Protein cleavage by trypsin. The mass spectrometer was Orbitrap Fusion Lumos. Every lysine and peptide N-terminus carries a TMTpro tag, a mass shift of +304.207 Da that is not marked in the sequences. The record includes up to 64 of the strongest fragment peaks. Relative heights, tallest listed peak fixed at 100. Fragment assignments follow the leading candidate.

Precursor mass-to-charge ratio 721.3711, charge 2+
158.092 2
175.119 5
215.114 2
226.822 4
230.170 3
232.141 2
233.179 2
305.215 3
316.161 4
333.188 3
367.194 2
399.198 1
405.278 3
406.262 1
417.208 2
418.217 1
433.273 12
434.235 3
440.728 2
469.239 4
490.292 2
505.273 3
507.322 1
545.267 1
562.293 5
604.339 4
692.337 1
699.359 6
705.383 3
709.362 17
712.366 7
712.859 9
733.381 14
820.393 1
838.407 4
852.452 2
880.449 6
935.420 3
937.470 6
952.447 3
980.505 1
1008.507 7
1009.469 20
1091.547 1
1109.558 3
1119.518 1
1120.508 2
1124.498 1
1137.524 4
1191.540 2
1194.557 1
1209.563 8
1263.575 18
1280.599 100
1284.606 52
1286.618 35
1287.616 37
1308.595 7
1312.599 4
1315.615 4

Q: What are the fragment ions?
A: y1 +R = 175.12, y2 +G = 232.14, y3 +T = 333.19, y4 +T = 434.24, y5 +A = 505.27, y6 +G = 562.29, y7 +F = 709.36, y8 +E = 838.41, y9 +N = 952.45, y10 +G = 1009.47, b1 +Q = 433.27, b2 +G = 490.29, b3 +N = 604.34, b4 +E = 733.38, b5 +F = 880.45, b6 +G = 937.47, b7 +A = 1008.51, b8 +T = 1109.56, y1-NH3 = 158.09, y2-NH3 = 215.11, y3-NH3 = 316.16, y4-NH3 = 417.21, y6-NH3 = 545.27, y7-NH3 = 692.34, y8-H2O = 820.39, y9-NH3 = 935.42, b8-H2O = 1091.55, a1 = 405.28, a4 = 705.38, a5 = 852.45, precursor-H2O^2+ = 712.37, precursor-NH3^2+ = 712.86, cleaved tag = 305.22

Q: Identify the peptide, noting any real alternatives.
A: {"QGNEFGATTGR": "secure"}

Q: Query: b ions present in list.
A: b1, b2, b3, b4, b5, b6, b7 and b8.

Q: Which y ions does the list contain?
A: y1, y2, y3, y4, y5, y6, y7, y8, y9 and y10.

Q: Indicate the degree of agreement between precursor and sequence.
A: The error is -0.4 ppm, given a calculated m/z of 721.3714.

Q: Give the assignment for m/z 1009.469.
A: The peak at m/z 1009.469 is y10: the last 10 residues (GNEFGATTGR), charge 1+.